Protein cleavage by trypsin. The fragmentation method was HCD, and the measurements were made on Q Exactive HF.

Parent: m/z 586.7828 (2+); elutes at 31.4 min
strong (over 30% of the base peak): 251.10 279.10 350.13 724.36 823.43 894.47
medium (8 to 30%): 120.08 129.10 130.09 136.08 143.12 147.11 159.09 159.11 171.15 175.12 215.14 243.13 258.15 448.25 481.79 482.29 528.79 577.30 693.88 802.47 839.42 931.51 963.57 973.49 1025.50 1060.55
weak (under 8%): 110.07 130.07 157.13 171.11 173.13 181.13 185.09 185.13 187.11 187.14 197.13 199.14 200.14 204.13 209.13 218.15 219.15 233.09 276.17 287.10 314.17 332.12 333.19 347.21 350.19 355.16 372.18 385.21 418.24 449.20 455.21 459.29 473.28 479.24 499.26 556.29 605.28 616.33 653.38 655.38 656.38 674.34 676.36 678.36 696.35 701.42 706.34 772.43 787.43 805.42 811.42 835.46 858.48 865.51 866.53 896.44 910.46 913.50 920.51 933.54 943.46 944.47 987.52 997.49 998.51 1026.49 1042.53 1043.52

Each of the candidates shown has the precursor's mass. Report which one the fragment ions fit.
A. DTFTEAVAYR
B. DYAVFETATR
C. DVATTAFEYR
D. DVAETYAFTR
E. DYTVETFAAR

It is B, DYAVFETATR.

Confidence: very strong, 99%
Fragment ions: 724.36 y(6) | 251.10 a(2) | 279.10 b(2) | 350.13 b(3) | 823.43 y(7) | 894.47 y(8) | 136.08 imm Y | 577.30 y(5) | 448.25 y(4) | 143.12 AV-CO internal | 120.08 imm F | 175.12 y(1) | 171.11 AV internal | 449.20 b(4) | 347.21 y(3) | 805.42 y(7)-H2O | 332.12 b(3)-H2O | 276.17 y(2)
Likely co-fragmented peptide: LEETLEQLAK, charge 2, m/z 587.32; its peaks: 147.11 y(1) | 218.15 y(2) | 243.13 b(2) | 372.18 b(3) | 459.29 y(4) | 701.42 y(6) | 802.47 y(7) | 931.51 y(8) | 1060.55 y(9)